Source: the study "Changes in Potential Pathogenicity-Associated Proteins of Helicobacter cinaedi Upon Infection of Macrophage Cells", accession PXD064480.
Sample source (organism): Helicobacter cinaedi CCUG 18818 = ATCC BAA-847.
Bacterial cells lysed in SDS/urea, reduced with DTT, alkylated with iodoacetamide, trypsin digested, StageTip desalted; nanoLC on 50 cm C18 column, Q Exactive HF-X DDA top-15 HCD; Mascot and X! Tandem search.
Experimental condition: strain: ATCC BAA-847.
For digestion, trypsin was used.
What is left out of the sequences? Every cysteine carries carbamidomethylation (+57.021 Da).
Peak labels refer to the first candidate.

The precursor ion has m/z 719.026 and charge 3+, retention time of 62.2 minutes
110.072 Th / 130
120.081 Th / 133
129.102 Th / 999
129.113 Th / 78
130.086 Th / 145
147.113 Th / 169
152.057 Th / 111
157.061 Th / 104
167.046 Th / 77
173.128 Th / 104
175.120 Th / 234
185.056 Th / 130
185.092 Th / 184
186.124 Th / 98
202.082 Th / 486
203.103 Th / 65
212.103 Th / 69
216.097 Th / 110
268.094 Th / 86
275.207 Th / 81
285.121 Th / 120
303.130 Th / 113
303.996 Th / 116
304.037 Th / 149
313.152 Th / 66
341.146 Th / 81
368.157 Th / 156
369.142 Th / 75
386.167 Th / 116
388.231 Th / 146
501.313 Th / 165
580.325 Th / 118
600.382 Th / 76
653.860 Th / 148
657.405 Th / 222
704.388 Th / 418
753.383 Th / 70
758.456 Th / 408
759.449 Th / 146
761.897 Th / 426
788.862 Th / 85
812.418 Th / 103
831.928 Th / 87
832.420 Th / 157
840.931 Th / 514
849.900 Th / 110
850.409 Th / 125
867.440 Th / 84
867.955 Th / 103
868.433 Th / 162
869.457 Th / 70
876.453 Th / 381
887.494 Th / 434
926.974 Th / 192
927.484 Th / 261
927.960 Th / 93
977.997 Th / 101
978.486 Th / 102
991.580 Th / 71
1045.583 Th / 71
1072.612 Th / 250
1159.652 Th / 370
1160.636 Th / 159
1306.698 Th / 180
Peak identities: 840.93 y17++, 202.08 b2+, 887.49 y9+, 761.90 y15++, 704.39 y14++, 758.46 y8+, 876.45 y18++, 1159.65 y12+, 1072.61 y11+, 175.12 y1+, 657.41 y7+, 926.97 y19++, 185.09 internal TT-H2O, 501.31 y5+, 832.42 y17-NH3++, 653.86 y13++, 388.23 y4+, 120.08 imm. F, 185.06 b2-NH3+, 285.12 b3-H2O+, 580.33 y12++, 386.17 b4-H2O+, 303.13 b3+, 216.10 internal NT, 812.42 y16++, 186.12 internal GK, 831.93 y17-H2O++, 867.44 y18-H2O++, 129.11 imm. R, 600.38 y6+, 753.38 y15-NH3++, 203.10 internal TT
Top candidate: SNTTAGTN(+0.98)TFSGKETGVIAAAR
Probability correct: 99%
Other candidates: none found
Elemental formula: C89H147N27O35; Calculated monoisotopic mass: 2154.0553 Da; Cleavages seen: 17 of 21; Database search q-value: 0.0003; Source protein: Outer membrane protein (HCBAA847_1133, A0AAI8QH29); Species: Helicobacter cinaedi